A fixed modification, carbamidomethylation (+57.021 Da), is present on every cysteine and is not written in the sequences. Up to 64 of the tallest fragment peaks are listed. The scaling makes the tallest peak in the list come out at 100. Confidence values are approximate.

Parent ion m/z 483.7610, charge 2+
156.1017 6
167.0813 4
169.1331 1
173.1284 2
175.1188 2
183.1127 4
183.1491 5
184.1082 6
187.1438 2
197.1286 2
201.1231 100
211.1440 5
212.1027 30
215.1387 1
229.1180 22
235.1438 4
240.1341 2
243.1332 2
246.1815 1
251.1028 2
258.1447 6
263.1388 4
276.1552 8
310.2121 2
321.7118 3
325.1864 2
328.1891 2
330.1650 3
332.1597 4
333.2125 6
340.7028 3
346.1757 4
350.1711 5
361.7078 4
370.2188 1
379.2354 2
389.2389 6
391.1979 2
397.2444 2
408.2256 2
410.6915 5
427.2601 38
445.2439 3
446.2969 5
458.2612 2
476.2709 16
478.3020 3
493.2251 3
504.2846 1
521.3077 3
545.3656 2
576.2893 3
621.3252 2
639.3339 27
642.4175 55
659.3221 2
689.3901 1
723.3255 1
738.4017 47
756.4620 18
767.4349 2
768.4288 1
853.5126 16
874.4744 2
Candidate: DIVYSLEK (almost certain)
Mods: none
Monoisotopic mass: 965.5070 Da
Share of listed intensity explained: 50%
Cleavages seen: 5 of 7
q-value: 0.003
Organism: Aquifex aeolicus
Observed mass: 965.507 Da
Order taken from the database: D1-I2, E7-K8
Annotation:
156.1017 6 unassigned
167.0813 4 unassigned
169.1331 1 unassigned
173.1284 2 unassigned
175.1188 2 unassigned
183.1127 4 unassigned
183.1491 5 unassigned
184.1082 6 unassigned
187.1438 2 unassigned
197.1286 2 unassigned
201.1231 100 a2
211.1440 5 unassigned
212.1027 30 unassigned
215.1387 1 internal LE-CO
229.1180 22 b2
235.1438 4 internal VY-CO
240.1341 2 unassigned
243.1332 2 internal LE
246.1815 1 unassigned
251.1028 2 internal YS
258.1447 6 y2-H2O
263.1388 4 internal VY
276.1552 8 y2
310.2121 2 unassigned
321.7118 3 unassigned
325.1864 2 unassigned
328.1891 2 b3
330.1650 3 internal SLE
332.1597 4 internal VYS-H2O
333.2125 6 unassigned
340.7028 3 unassigned
346.1757 4 unassigned
350.1711 5 internal VYS
361.7078 4 unassigned
370.2188 1 unassigned
379.2354 2 unassigned
389.2389 6 y3
391.1979 2 unassigned
397.2444 2 unassigned
408.2256 2 unassigned
410.6915 5 unassigned
427.2601 38 unassigned
445.2439 3 unassigned
446.2969 5 unassigned
458.2612 2 y4-H2O
476.2709 16 y4
478.3020 3 unassigned
493.2251 3 internal YSLE
504.2846 1 unassigned
521.3077 3 unassigned
545.3656 2 unassigned
576.2893 3 unassigned
621.3252 2 y5-H2O
639.3339 27 y5
642.4175 55 unassigned
659.3221 2 unassigned
689.3901 1 unassigned
723.3255 1 unassigned
738.4017 47 y6
756.4620 18 unassigned
767.4349 2 unassigned
768.4288 1 unassigned
853.5126 16 unassigned
874.4744 2 unassigned

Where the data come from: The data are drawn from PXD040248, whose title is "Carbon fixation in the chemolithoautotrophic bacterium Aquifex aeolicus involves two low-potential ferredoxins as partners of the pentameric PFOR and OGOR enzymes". Source species: Aquifex aeolicus. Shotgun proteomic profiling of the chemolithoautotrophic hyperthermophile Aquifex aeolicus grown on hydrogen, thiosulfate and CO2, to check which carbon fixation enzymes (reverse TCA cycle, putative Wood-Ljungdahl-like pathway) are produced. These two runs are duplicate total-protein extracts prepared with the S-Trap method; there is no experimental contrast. The protease here was trypsin. Which instrument and fragmentation? Q Exactive and HCD.